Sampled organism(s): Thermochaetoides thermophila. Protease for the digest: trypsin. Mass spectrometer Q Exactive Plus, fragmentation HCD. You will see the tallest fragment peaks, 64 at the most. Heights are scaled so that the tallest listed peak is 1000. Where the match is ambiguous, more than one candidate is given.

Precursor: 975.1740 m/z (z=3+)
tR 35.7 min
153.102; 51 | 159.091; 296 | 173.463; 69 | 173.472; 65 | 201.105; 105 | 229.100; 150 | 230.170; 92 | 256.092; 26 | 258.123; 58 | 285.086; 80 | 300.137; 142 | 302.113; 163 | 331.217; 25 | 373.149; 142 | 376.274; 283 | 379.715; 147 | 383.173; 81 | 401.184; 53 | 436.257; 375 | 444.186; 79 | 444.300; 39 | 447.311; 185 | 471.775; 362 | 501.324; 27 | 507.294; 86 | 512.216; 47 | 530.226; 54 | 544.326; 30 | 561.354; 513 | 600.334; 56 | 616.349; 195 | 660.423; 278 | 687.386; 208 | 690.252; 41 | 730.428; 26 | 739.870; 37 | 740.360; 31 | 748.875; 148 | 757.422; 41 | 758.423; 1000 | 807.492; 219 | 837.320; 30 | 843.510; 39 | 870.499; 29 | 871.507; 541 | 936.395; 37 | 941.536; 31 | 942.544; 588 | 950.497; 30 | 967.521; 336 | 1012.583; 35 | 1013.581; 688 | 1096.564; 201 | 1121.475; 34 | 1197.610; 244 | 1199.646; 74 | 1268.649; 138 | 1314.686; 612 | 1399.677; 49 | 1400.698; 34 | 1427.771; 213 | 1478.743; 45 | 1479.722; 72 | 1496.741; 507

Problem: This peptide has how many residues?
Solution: 23 residues.

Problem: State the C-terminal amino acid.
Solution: Lysine (K).

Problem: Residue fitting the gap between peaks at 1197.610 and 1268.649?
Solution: The interval measures 71.039 and matches alanine (A), residue mass 71.037.

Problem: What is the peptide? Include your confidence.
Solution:
* (+229.16)-TLGDAALAAWDIPMATEC(+57.02)FVNAK(+229.16), firm, 99%

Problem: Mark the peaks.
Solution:
mz,ion
758.423,b6
1013.581,b9
1314.686,b11
942.544,b8
871.507,b7
561.354,y3
1496.741,y11
967.521,y6
159.091,imm(W)
376.274,y1
660.423,y4
1197.610,y8
807.492,y5
1427.771,b12
687.386,b5
1096.564,y7
616.349,b4
447.311,y2
302.113,internal WD
229.100,internal PM
748.875,y11++
300.137,internal PMA
373.149,internal AWD
1268.649,y9
201.105,internal PM-CO
230.170,intact tag
444.186,internal AAWD
1479.722,y11-NH3
258.123,internal AW
530.226,internal PMATE
401.184,internal PMAT
1399.677,y10
1478.743,y11-H2O
690.252,internal PMATEC(+57.02)
444.300,b2
843.510,a7
739.870,y11-H2O++
740.360,y11-NH3++
544.326,y3-NH3
950.497,y6-NH3
501.324,b3
730.428,a6
331.217,b1

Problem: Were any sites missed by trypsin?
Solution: Missed cleavages: none.

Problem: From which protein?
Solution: Coatomer subunit beta' (CTHT_0037490, G0S7Y9, Chaetomium thermophilum), residues 671 to 693.

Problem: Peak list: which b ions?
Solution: b1, b2, b3, b4, b5, b6, b7, b8, b9, b11 and b12.